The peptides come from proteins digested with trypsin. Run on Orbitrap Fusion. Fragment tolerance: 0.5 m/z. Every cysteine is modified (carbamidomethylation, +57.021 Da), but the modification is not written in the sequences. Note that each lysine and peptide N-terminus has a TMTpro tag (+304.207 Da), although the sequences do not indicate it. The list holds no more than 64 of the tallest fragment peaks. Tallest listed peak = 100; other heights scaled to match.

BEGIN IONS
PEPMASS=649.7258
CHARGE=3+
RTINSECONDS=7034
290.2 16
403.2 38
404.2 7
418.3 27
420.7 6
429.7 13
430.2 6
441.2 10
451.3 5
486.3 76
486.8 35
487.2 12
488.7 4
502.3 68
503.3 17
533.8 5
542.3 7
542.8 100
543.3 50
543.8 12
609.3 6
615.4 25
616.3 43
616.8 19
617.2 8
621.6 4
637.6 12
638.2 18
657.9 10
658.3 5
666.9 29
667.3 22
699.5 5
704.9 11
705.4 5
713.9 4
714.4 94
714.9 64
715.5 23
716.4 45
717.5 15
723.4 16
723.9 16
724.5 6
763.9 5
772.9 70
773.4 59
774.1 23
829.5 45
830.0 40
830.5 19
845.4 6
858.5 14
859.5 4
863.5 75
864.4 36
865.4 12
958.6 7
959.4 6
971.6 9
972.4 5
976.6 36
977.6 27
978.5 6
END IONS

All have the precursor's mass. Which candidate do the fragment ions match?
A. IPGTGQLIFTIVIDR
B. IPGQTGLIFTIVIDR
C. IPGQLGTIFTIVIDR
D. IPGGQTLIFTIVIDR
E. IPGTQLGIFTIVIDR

Candidate A, IPGTGQLIFTIVIDR.

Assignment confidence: 99%
Annotated peaks:
y2: 290.2
y3: 403.2
y4: 502.3
y5: 615.4
y6: 716.4
y7: 863.5
y8: 976.6
y8^2: 488.7
y10^2: 609.3
y11^2: 638.2
b1: 418.3
b6: 858.5
b6^2: 429.7
b7: 971.6
b7^2: 486.3
b8^2: 542.8
b9^2: 616.3
b10^2: 666.9
b11^2: 723.9
b12^2: 772.9
b13^2: 829.5
y8-H2O: 958.6
b8-H2O^2: 533.8
b10-H2O^2: 657.9
b11-H2O^2: 714.4
b12-H2O^2: 763.9
y3 M+1: 404.2
y4 M+1: 503.3
y6 M+1: 717.5
b6 M+1: 859.5
y7 M+1: 864.4
b7 M+1: 972.4
y8 M+1: 977.6